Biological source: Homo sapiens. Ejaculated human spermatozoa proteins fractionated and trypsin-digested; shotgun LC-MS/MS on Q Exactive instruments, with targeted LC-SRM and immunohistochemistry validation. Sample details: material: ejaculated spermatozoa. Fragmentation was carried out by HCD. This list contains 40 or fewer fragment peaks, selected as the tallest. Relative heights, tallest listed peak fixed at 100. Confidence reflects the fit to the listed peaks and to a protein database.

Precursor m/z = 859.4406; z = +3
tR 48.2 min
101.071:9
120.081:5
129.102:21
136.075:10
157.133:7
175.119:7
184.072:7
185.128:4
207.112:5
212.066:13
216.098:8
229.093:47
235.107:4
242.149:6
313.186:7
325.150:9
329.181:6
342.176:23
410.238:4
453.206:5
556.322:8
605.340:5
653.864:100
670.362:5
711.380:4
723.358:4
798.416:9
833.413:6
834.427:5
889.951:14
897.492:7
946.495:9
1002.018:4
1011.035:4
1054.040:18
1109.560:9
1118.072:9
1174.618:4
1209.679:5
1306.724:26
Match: NNLQSQILEDDPPSKVQNPQGVR
Certainty: 99%
Modifications: none | Formula: C108H178N34O39 | Monoisotopic mass: 2575.2990 Da | Matched intensity: 83% | Backbone bonds with an ion: 14 of 22 | Residues the ladder does not order: S5-Q6, E9-D10, P13-K15, P19-V22
Assignments: 101.07 is immonium Q | 175.12 is y1 | 212.07 is b2-NH3 | 216.10 is int. QS | 229.09 is b2 | 242.15 is int. LQ | 313.19 is int. PSK | 325.15 is b3-NH3 | 329.18 is int. LQS | 342.18 is b3 | 410.24 is int. PPSK | 453.21 is b4-NH3 | 556.32 is y5 | 605.34 is y11++ | 653.86 is y12++ | 670.36 is y6 | 711.38 is y13++ | 798.42 is b7 | 833.41 is y15++ | 889.95 is b16++ | 897.49 is y8 | 946.50 is y17++ | 1002.02 is y18-NH3++ | 1054.04 is y19++ | 1109.56 is y20-NH3++ | 1118.07 is y20++ | 1174.62 is y21++ | 1209.68 is y11 | 1306.72 is y12